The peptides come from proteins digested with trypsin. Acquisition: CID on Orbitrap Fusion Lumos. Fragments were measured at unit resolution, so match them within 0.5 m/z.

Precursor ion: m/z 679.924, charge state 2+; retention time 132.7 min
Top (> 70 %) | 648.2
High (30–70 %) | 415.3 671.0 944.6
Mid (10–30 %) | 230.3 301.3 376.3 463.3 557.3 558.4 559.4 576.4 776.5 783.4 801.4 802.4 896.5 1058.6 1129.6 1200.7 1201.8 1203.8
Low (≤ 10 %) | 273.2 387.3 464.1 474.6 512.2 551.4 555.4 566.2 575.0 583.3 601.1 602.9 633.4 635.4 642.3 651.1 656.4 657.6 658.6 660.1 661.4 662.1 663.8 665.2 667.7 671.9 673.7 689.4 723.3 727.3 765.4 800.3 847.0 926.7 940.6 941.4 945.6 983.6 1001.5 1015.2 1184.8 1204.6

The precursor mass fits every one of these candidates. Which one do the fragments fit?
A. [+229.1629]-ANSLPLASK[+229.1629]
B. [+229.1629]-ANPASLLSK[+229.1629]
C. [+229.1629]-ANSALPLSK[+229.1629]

Answer B: [+229.1629]-ANPASLLSK[+229.1629].

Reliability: 99%
Matched peaks: y(1) 376.3; y(2) 463.3; y(3) 576.4; y(4) 689.4; y(5) 776.5; y(7) 944.6; y(8) 1058.6; b(1) 301.3; b(2) 415.3; b(3) 512.2; b(4) 583.3; b(6) 783.4; b(7) 896.5; b(8) 983.6; y(3)-H2O 558.4; y(7)-H2O 926.7; b(4)-NH3 566.2; b(6)-H2O 765.4; a(1) 273.2; a(2) 387.3; a(4) 555.4; a(5) 642.3; precursor-H2O++ 671.0; y(7) isotope 945.6